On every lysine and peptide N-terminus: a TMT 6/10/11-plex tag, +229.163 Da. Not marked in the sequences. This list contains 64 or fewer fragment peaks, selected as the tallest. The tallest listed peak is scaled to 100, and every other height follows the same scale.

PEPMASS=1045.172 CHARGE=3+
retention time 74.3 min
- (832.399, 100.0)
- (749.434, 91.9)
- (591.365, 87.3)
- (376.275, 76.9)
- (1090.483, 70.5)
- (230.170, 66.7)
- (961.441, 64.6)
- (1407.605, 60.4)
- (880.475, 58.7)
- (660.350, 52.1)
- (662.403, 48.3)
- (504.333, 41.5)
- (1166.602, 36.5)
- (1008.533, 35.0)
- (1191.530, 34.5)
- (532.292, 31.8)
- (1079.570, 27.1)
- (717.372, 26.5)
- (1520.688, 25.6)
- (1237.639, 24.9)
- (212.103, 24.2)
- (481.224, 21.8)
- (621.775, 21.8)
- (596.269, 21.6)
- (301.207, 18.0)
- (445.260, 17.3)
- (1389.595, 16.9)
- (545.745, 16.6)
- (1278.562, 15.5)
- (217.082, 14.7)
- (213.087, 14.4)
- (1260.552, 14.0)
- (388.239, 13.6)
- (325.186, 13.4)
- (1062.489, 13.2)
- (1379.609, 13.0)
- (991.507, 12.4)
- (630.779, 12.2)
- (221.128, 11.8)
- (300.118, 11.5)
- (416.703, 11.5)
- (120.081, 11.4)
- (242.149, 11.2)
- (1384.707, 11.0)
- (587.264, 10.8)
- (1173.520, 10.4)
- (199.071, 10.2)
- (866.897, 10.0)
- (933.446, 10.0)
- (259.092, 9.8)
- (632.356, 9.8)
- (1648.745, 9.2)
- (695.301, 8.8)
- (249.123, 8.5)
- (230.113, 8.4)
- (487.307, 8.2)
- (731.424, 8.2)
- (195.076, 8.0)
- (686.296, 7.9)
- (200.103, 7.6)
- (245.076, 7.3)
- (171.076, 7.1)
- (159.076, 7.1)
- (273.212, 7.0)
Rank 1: ASGSQGDEETSELQTFASAQMSASQK
Estimated confidence: firm
PTMs: only the fixed ones; Molecular formula: C123[13C]8H211N33[15N]2O51S; Calculated monoisotopic mass: 3132.4923 Da; Explained intensity: 88%; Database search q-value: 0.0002; Source protein: Stretchin-Mlck, isoform U (Strn-Mlck, A0A0B4KG35); Organism: Drosophila melanogaster; Residues the ladder does not order: none
Interpreted peaks:
y1: 376.275
y2: 504.333
y3: 591.365
y4: 662.403
y5: 749.434
y6: 880.475
y7: 1008.533
y8: 1079.570
y9: 1166.602
y10: 1237.639
y11: 1384.707
b1: 301.207
b2: 388.239
b3: 445.260
b4: 532.292
b5: 660.350
b6: 717.372
b7: 832.399
b8: 961.441
b9: 1090.483
b10: 1191.530
b11: 1278.562
b12: 1407.605
b13: 1520.688
b14: 1648.745
y2-NH3: 487.307
y5-H2O: 731.424
y7-NH3: 991.507
b10-H2O: 1173.520
b11-H2O: 1260.552
b12-H2O: 1389.595
a1: 273.212
a5: 632.356
a8: 933.446
a9: 1062.489
a12: 1379.609
int AS: 159.076
int SE-H2O: 199.071
int AQ: 200.103
int QT-H2O: 212.103
int SE: 217.082
int TF-CO: 221.128
int QT: 230.113
int LQ: 242.149
int DE: 245.076
int TF: 249.123
int EE: 259.092
immonium F: 120.081
cleaved tag: 230.170

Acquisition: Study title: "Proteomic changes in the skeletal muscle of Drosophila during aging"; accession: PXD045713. organism=Drosophila melanogaster. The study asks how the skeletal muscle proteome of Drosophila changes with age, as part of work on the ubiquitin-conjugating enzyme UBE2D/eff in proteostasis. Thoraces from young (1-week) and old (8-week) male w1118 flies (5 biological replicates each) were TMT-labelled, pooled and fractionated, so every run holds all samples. Sample details: run type: fraction series; strain: w1118; material: thorax (skeletal muscle), male; mixed conditions: age 1 week and 8 weeks; fraction: 8. The protein sample was treated with trypsin for digestion. Instrument: Orbitrap Fusion; fragmentation: HCD.